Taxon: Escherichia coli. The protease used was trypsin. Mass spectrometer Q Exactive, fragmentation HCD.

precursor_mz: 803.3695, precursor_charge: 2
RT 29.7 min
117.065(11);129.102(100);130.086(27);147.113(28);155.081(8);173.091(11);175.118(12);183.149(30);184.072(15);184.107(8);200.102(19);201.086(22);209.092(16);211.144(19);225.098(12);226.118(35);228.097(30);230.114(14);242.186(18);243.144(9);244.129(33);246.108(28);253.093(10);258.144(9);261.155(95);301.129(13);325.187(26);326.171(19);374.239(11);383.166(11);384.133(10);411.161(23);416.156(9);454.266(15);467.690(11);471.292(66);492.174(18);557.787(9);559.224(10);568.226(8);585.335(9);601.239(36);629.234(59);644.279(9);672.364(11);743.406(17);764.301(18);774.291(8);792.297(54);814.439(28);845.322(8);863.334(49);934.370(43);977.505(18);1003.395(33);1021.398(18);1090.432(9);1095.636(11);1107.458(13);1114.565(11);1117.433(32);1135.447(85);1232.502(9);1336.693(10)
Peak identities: 147.113 = y1 +K, 261.155 = y2 +N, 374.239 = y3 +L, 471.292 = y4 +P, 585.335 = y5 +N, 672.364 = y6 +S, 743.406 = y7 +A, 814.439 = y8 +A, 977.505 = y9 +Y, 1114.565 = y10 +H, 557.787 = y10^2+, 246.108 = b2 +[Carbamidomethyl]-ST, 492.174 = b4 +MD, 629.234 = b5 +H, 792.297 = b6 +Y, 863.334 = b7 +A, 934.370 = b8 +A, 467.690 = b8^2+, 1021.398 = b9 +S, 1135.447 = b10 +N, 568.226 = b10^2+, 1232.502 = b11 +P, 129.102 = y1-H2O, 130.086 = y1-NH3, 243.144 = y2-H2O, 244.129 = y2-NH3, 454.266 = y4-NH3, 228.097 = b2-H2O, 774.291 = b6-H2O, 845.322 = b7-H2O, 1003.395 = b9-H2O, 1117.433 = b10-H2O, 559.224 = b10-H2O^2+, 117.065 = a1, 601.239 = a5, 764.301 = a6, 183.149 = internal PL-CO, 211.144 = internal PL, 225.098 = internal DH-CO, 230.114 = internal AAS, 253.093 = internal DH, 301.129 = internal HY, 325.187 = internal NPL, 384.133 = internal MDH, 416.156 = internal DHY
Sequence: [Carbamidomethyl]-STMDHYAASNPLNK
Assignment confidence: 75%
Close rivals: none